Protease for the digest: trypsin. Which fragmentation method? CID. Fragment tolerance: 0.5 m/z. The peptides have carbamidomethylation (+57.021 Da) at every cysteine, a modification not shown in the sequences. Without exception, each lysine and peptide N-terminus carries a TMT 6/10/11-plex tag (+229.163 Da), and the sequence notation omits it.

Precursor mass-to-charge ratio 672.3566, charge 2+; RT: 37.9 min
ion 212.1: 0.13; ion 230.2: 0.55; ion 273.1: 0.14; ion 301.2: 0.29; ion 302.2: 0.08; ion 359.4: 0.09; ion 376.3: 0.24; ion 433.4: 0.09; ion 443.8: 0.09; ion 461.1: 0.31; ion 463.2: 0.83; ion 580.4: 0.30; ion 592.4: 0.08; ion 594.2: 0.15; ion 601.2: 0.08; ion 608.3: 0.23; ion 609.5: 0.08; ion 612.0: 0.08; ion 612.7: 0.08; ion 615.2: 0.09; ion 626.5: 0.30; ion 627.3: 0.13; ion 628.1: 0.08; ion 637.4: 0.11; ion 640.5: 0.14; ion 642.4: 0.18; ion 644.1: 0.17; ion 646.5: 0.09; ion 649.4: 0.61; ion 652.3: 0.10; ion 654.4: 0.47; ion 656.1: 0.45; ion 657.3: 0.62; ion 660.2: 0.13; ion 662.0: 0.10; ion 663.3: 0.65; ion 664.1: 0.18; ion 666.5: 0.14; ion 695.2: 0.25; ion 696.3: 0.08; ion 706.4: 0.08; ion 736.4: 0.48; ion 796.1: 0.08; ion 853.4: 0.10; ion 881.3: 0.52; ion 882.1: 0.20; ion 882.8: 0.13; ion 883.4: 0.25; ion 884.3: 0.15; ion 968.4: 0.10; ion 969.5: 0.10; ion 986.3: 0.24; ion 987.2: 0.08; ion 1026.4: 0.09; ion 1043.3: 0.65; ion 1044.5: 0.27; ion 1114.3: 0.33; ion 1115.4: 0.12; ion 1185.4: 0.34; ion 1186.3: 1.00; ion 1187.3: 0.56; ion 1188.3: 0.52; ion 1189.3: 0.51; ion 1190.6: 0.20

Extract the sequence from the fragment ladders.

Taking the precursor at m/z 672.3566 with its charge of 2+, we get a neutral mass of 1342.699 Da.

For the y series, read from the C-terminus and start from water plus a proton (19.018):
y1 376.3: +357.3 = K(+229.16)
y2 463.2: +86.9 = S
y3 592.4: +129.2 = E
y4 649.4: +57.0 = G
y5 736.4: +87.0 = S
y6 883.4: +147.0 = F
y7 1043.3: +159.9 = C(+57.02)
End of the y ladder to MH+: 300.4 = A with the terminal +229.16

Starting from a proton (1.007), the b series reads from the N-terminus:
b1 301.2: +300.2 = A with the terminal +229.16
b2 461.1: +159.9 = C(+57.02)
b3 608.3: +147.2 = F
b4 695.2: +86.9 = S
b? 881.3: +186.1 = possibly W, or A + D, or E + G, or S + V (order not shown)
b? 968.4: +87.1 = S
Beyond the last b ion, up to the whole peptide (MH+, less water): 357.3 = K(+229.16)

Match: ACFSGESK, calculated mass 1342.696 Da.

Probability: 0.99
Peaks accounted for:
376.3 → y1
463.2 → y2
592.4 → y3
649.4 → y4
736.4 → y5
883.4 → y6
1043.3 → y7
301.2 → b1
461.1 → b2
608.3 → b3
695.2 → b4
881.3 → b6
968.4 → b7
1026.4 → y7-NH3
273.1 → a1
580.4 → a3
433.4 → a2 or y6-H2O^2
663.3 → prec-H2O^2
609.5 → b3 iso1
696.3 → b4 iso1
882.1 → b6 iso1
884.3 → y6 iso1
1044.5 → y7 iso1